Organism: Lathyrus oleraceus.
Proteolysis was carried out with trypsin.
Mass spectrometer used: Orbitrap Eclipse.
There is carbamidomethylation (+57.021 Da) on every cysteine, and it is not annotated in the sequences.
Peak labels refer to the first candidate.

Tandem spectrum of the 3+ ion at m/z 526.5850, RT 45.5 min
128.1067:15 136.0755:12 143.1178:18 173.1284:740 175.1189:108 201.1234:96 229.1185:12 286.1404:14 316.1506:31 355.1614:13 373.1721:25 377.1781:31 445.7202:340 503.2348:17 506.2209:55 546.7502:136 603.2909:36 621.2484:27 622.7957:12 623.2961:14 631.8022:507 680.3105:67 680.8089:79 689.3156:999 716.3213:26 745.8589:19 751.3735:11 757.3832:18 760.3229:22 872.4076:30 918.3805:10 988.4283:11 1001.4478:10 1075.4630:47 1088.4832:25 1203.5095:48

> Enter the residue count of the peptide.
The peptide is 14 residues long.

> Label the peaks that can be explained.
689.3156 y12++
173.1284 a2
631.8022 y11++
445.7202 y7++
546.7502 y9++
175.1189 y1
201.1234 b2
680.8089 y12-NH3++
680.3105 y12-H2O++
506.2209 y4
1075.4630 y9-NH3
603.2909 y10++
316.1506 b3
377.1781 y3
621.2484 y5
373.1721 b4
760.3229 y6-NH3
745.8589 y13++
503.2348 y8++
623.2961 y11-H2O++ M+1
286.1404 internal-LDG
355.1614 b4-H2O
229.1185 internal-LD
622.7957 y11-H2O++
988.4283 y8-NH3

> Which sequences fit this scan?
SLDGISDIRDESDR
P(correct): 99%